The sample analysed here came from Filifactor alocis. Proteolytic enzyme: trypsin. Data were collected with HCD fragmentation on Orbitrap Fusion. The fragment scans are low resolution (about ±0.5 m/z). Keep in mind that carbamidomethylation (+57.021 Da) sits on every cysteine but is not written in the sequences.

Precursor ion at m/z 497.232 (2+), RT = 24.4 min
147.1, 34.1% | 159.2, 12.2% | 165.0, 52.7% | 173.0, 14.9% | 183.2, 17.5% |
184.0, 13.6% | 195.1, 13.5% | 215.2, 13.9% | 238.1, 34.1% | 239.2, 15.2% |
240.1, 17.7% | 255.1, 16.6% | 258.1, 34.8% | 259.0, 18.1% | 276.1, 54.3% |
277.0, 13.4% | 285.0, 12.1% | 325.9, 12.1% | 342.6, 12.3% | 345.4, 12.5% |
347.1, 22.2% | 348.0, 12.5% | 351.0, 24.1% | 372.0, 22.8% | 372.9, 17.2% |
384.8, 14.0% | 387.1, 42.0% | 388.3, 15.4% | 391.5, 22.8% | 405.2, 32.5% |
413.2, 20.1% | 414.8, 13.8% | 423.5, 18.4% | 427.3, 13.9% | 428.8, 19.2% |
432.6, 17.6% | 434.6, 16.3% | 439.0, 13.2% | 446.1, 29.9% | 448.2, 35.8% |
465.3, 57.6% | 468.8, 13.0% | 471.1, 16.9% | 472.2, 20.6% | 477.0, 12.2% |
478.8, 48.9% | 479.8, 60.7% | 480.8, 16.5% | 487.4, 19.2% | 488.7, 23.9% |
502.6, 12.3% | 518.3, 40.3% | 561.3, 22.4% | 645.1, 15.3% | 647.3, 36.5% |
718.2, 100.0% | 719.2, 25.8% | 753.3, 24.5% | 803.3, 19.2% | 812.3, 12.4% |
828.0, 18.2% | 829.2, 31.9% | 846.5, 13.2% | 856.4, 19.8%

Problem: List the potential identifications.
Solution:
1) M(+15.99)QAELEEK	0.99

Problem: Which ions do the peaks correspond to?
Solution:
147.1 → y1
258.1 → b2-H2O
276.1 → y2 or b2
347.1 → b3
405.2 → y3
518.3 → y4
647.3 → y5
718.2 → y6 or b6
846.5 → y7

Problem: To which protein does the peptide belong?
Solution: Nucleoid-associated protein HMPREF0389_01436 (HMPREF0389_01436, D6GTJ8), residues 33 to 40.

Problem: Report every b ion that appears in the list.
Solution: b3.